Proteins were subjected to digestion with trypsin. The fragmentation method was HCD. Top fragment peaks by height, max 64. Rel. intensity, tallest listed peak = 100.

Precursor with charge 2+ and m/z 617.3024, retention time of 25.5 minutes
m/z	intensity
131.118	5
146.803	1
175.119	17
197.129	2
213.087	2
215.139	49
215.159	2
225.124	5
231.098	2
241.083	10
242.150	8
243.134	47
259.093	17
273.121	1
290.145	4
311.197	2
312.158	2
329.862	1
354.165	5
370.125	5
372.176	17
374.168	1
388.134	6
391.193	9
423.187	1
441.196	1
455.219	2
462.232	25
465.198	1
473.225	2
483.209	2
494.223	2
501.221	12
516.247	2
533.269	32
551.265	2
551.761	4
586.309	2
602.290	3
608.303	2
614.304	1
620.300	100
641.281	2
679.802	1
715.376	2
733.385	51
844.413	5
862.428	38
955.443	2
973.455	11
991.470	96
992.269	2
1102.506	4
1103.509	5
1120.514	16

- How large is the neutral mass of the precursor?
  Using (m/z − 1.00728) × 2, the mass is 1232.590 Da.

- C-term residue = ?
  Arginine, written R.

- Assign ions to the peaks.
  175.119: y1 +R
290.145: y2 +D
391.193: y3 +T
462.232: y4 +A
533.269: y5 +A
620.300: y6 +S
733.385: y7 +L
862.428: y8 +E
991.470: y9 +E
1120.514: y10 +Q(deam)
243.134: b2 +LQ(deam)
372.176: b3 +E
501.221: b4 +E
614.304: b5 +L
273.121: y2-NH3
374.168: y3-NH3
516.247: y5-NH3
602.290: y6-H2O
715.376: y7-H2O
844.413: y8-H2O
973.455: y9-H2O
1102.506: y10-H2O
551.761: y10-H2O^2
225.124: b2-H2O
354.165: b3-H2O
483.209: b4-H2O
215.139: a2
473.225: a4
586.309: a5
608.303: parent-H2O^2
231.098: int(Q(deam)E-CO)
241.083: int(Q(deam)E-H2O)
259.093: int(Q(deam)E)
370.125: int(Q(deam)EE-H2O)
388.134: int(Q(deam)EE)
1103.509: y10-H2O+i

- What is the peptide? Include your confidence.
  * LQ(deam)EELSAATDR: very high, 99%

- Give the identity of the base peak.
  Identity of m/z 620.300: y6 - the last 6 residues (SAATDR), charge 1+.

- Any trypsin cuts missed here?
  No, none.